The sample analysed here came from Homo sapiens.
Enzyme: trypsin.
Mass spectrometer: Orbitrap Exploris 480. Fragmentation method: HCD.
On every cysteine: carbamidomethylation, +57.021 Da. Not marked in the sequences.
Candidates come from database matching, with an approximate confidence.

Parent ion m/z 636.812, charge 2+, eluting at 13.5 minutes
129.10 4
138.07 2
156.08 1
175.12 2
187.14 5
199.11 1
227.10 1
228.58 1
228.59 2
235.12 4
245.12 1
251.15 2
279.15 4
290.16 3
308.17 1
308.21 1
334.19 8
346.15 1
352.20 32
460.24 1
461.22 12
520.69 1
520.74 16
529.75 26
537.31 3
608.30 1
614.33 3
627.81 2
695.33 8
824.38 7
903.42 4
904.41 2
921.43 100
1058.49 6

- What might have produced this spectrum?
  TIHPESSTSASR
Confidence in the match: 0.99
Other candidates: none

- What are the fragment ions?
  175.12 = y(1); 187.14 = a(2); 199.11 = int. PE-CO; 227.10 = int. PE; 235.12 = int. HP; 245.12 = y(2)-NH3; 251.15 = int. IH; 334.19 = b(3)-H2O; 352.20 = b(3); 461.22 = y(9) 2+; 520.74 = y(10)-H2O 2+; 529.75 = y(10) 2+; 608.30 = y(6); 627.81 = prec-H2O 2+; 695.33 = y(7); 824.38 = y(8); 903.42 = y(9)-H2O; 904.41 = y(9)-NH3; 921.43 = y(9); 1058.49 = y(10)

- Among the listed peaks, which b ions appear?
  b3.

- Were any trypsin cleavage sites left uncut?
  Zero.